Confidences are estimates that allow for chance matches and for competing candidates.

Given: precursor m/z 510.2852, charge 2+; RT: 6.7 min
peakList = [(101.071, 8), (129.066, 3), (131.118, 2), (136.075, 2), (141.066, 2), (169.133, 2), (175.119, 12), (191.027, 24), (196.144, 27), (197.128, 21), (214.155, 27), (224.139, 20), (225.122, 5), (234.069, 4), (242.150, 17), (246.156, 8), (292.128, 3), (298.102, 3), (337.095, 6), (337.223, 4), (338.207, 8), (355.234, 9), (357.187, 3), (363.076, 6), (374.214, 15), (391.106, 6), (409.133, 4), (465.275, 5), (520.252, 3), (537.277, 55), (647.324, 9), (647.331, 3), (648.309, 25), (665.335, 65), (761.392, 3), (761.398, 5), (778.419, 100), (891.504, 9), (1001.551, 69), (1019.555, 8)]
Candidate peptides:
* QLLQYQAR (confidence 0.99)
Mods: none | Monoisotopic mass: 1018.5560 Da | Precursor mass error: -0.1 ppm | Share of listed intensity explained: 67% | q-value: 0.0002 | Order not fixed by the main ion series: none
Peaks accounted for: a1+ at 101.071, Y immonium at 136.075, y1+ at 175.119, a2+ at 214.155, b2-H2O+ at 224.139, b2-NH3+ at 225.122, b2+ at 242.150, y2+ at 246.156, int QY at 292.128, b3-H2O+ at 337.223, b3-NH3+ at 338.207, b3+ at 355.234, y3-NH3+ at 357.187, y3+ at 374.214, y4-NH3+ at 520.252, y4+ at 537.277, y5-NH3+ at 648.309, y5+ at 665.335, y6-NH3+ at 761.392, y6+ at 778.419, y7+ at 891.504, precursor+ at 1019.555

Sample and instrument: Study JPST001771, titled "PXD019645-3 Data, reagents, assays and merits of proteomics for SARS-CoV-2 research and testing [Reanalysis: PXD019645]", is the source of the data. Cleavage enzyme: trypsin. MS instrument: Orbitrap Fusion Lumos.